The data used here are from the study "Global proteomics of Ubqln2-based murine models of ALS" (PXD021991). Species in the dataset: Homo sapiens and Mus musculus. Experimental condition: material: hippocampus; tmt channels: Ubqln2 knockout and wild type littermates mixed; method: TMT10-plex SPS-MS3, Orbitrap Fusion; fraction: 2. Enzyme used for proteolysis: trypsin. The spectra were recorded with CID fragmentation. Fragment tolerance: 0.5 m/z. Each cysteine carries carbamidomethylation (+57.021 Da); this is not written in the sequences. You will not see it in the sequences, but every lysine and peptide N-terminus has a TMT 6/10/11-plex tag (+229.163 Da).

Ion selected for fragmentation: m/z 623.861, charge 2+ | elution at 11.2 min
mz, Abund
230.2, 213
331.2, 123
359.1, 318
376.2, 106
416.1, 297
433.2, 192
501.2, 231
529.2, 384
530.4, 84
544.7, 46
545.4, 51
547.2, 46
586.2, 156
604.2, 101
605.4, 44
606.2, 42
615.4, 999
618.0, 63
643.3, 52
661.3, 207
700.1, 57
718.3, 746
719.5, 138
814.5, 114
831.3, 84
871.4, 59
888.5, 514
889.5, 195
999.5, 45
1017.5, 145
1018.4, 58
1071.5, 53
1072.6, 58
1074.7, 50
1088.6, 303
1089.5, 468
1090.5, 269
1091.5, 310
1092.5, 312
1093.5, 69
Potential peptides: {"EGIGGGNGK": "99%"}
Elemental formula: C47[13C]8H93N13[15N]2O17
Explained intensity: 52%
Bond coverage: 8 of 8
Species: Mus musculus
Precursor neutral mass: 1245.707 Da
Assigned peaks: 376.2 -> y1 +K; 433.2 -> y2 +G; 547.2 -> y3 +N; 604.2 -> y4 +G; 661.3 -> y5 +G; 718.3 -> y6 +G; 831.3 -> y7 +I; 888.5 -> y8 +G; 359.1 -> b1 +E; 416.1 -> b2 +G; 529.2 -> b3 +I; 586.2 -> b4 +G; 501.2 -> a3; 331.2 -> a1 or y5 2+; 814.5 -> b7 or y7-NH3; 530.4 -> b3 isotope; 719.5 -> y6 isotope; 889.5 -> y8 isotope